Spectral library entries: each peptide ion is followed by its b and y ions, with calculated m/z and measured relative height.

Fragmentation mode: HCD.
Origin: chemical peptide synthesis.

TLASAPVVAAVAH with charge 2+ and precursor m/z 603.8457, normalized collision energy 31
156.08	509	y1
215.14	999	b2
227.11	150	y2
284.17	20	y6 2+
286.18	280	b3
326.18	140	y3
373.21	120	b4
382.23	300	y8 2+
397.22	140	y4
417.75	30	y9 2+
444.25	80	b5
468.26	150	y5
567.32	180	y6
666.39	50	y7
763.45	979	y8
834.48	170	y9
921.52	330	y10
992.55	559	y11

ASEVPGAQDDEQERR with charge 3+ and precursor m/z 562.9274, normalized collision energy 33
159.08	50	b2
175.12	30	y1
288.12	110	b3
331.22	20	y2
359.19	40	y5 2+
387.19	20	b4
416.70	30	y6 2+
573.76	20	y9 2+
602.27	90	y10 2+
650.80	999	y11 2+
700.33	80	y12 2+
717.36	20	y5
764.85	50	y13 2+
808.37	20	y14 2+
832.39	20	y6

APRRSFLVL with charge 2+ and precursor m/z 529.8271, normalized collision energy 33
132.10	450	y1
231.17	549	y2
241.15	100	b4 2+
284.67	200	b5 2+
325.20	50	b3
358.20	250	b6 2+
414.75	649	b7 2+
445.78	100	y7 2+
464.28	999	b8 2+
481.30	50	b4
494.31	200	y8 2+
734.46	100	y6
828.48	100	b7

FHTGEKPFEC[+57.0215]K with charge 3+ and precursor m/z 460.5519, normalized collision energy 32
147.11	100	y1
285.13	999	b2
307.14	509	y2
340.66	450	y5 2+
386.18	90	b3
399.20	20	b7 2+
404.70	50	y6 2+
436.19	150	y3
443.20	50	b4
497.74	80	y8 2+
548.26	290	y9 2+
572.25	70	b5
583.25	330	y4
616.79	40	y10 2+
680.31	639	y5
700.34	20	b6
808.40	50	y6
937.44	10	y7
994.47	30	y8
1095.51	10	y9

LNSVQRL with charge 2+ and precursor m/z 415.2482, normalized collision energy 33
132.10	60	y1
228.13	190	b2
288.20	80	y2
315.17	50	b3
349.70	40	b6 2+
416.26	450	y3
515.33	210	y4
602.36	999	y5
698.39	100	b6
716.40	759	y6

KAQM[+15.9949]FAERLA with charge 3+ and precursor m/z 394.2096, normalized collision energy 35
164.60	30	b3 2+
200.14	60	b2
203.14	50	y2
238.12	110	b4 2+
328.20	410	b3
359.24	230	y3
475.23	270	b4
488.28	999	y4
489.74	20	b8 2+
559.32	649	y5
622.30	70	b5
706.39	140	y6

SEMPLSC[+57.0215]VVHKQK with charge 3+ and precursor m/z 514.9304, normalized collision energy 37
147.11	276	y1
217.08	999	b2
275.17	138	y2
403.27	138	y3
449.75	69	y7 2+
493.27	241	y8 2+
540.33	310	y4
549.81	138	y9 2+
598.33	413	y10 2+
639.39	172	y5
663.85	69	y11 2+
738.46	69	y6
898.49	103	y7
985.52	482	y8
1098.61	172	y9

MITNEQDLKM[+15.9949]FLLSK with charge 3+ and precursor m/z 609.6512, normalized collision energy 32
147.11	170	y1
234.14	410	y2
245.13	260	b2
346.18	30	b3
347.23	200	y3
441.76	20	y7 2+
460.31	80	y4
498.30	80	y8 2+
555.82	20	y9 2+
607.38	80	y5
619.84	50	y10 2+
684.37	100	y11 2+
741.39	180	y12 2+
754.42	90	y6
791.91	999	y13 2+
797.40	40	b13 2+
848.45	210	y14 2+
882.51	80	y7
995.60	50	y8
1110.62	60	y9
1238.68	40	y10
1367.72	20	y11

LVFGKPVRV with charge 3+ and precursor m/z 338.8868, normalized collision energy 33
213.16	30	b2
235.66	40	y4 2+
274.19	40	y2
299.71	30	y5 2+
328.22	20	y6 2+
371.24	320	b7 2+
373.26	60	y3
401.75	70	y7 2+
470.31	999	y4
598.40	60	y5
655.42	360	y6
802.49	60	y7

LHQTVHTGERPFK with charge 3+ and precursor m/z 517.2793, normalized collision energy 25
147.11	50	y1
251.15	430	b2
358.70	140	b6 2+
379.21	50	b3
409.22	80	b7 2+
417.73	70	y7 2+
480.26	20	b4
486.26	100	y8 2+
579.32	30	b5
586.31	140	y10 2+
650.34	999	y11 2+
702.36	60	b12 2+
716.38	20	b6
718.87	170	y12 2+
733.40	80	y6
834.45	140	y7

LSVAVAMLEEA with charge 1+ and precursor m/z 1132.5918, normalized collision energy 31
219.10	96	y2
300.19	288	b3
348.14	96	y3
371.23	999	b4
470.30	307	b5
541.33	403	b6
592.26	77	y5
672.37	423	b7
785.46	96	b8
914.50	115	b9

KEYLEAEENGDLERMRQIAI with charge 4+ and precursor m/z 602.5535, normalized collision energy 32
132.10	363	y1
203.14	102	y2
258.14	193	b2
332.17	45	b5 2+
367.69	34	b6 2+
421.21	272	b3
444.27	102	y7 2+
508.79	57	y8 2+
534.29	500	b4
565.33	465	y9 2+
622.84	114	y10 2+
651.35	942	y11 2+
663.33	590	b5
708.37	999	y12 2+
717.36	91	y18 3+
734.37	443	b6
772.90	931	y13 2+
837.42	341	y14 2+
863.41	250	b7
872.94	318	y15 2+